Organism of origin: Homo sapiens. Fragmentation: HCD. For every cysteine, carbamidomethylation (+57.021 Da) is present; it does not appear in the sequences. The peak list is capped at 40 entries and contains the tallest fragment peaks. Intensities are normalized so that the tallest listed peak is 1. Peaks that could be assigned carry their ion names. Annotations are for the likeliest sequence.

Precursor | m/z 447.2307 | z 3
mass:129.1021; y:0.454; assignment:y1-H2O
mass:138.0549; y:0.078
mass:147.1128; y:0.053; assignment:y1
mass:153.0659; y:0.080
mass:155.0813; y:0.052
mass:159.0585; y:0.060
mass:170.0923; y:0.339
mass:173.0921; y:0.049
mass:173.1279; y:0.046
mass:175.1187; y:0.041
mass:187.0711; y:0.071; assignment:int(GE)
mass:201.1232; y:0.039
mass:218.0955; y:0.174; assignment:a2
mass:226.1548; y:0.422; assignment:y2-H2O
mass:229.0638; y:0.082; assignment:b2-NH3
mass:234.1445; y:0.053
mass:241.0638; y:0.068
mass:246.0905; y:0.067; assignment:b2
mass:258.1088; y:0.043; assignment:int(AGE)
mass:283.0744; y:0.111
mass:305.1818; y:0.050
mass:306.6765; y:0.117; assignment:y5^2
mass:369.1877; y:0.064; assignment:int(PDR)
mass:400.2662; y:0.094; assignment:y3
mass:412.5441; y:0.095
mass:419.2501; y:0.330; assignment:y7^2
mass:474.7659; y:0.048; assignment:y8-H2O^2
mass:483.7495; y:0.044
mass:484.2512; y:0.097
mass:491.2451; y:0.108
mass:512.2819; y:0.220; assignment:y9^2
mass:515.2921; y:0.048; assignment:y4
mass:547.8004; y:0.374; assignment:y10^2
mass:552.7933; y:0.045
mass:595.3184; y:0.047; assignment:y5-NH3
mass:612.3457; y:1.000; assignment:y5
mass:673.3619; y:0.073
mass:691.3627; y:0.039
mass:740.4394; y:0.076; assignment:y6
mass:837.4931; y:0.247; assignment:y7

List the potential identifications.
NMAGEPKPDRPK, probability 0.99

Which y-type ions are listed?
y1, y3, y4, y5, y6, y7, y9 and y10.

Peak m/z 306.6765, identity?
m/z 306.6765 is identified as y5^2, representing the last 5 residues (PDRPK), charge 2+.

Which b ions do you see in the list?
b2.

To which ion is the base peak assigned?
m/z 612.3457 is y5: the last 5 residues (PDRPK), charge 1+.